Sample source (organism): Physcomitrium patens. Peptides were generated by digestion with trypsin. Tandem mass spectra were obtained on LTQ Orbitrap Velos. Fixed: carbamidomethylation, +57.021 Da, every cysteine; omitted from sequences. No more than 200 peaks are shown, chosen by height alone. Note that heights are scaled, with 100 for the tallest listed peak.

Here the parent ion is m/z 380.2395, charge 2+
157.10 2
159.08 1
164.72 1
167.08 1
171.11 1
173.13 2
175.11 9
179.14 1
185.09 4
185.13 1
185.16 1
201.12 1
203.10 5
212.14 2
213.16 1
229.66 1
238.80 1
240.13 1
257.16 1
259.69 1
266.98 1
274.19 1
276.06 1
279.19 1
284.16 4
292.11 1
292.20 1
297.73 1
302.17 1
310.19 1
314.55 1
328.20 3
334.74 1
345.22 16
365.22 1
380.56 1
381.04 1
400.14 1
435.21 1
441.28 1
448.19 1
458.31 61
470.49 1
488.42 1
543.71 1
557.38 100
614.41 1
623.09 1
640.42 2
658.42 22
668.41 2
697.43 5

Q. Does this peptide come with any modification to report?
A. No, there is none to report.

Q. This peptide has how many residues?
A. Residues: 7.

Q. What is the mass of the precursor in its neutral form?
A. By the relation M = (m/z − 1.00728) × 2, M is 758.464 Da.

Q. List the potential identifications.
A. TTVIAVR
Confidence: 99%

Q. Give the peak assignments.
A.
- 171.11: int AV
- 173.13: int TV-28
- 175.11: a2
- 185.09: b2-18
- 185.13: int IA
- 185.16: int VI-28
- 201.12: int TV
- 203.10: b2
- 213.16: int VI
- 229.66: y4^2
- 257.16: y2-17
- 274.19: y2
- 279.19: y5^2
- 284.16: b3-18
- 302.17: b3
- 328.20: y3-17
- 345.22: y3
- 441.28: y4-17
- 458.31: y4
- 557.38: y5
- 640.42: y6-18
- 658.42: y6

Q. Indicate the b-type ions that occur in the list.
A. b2 and b3.

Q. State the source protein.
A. Alpha-carbonic anhydrase domain-containing protein (LOC112284350, A0A7I4EI16), residues 221 to 227 (not unique: other genes encoding it, 4).

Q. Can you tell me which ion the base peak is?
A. m/z 557.38 is y5: the last 5 residues (VIAVR), charge 1+.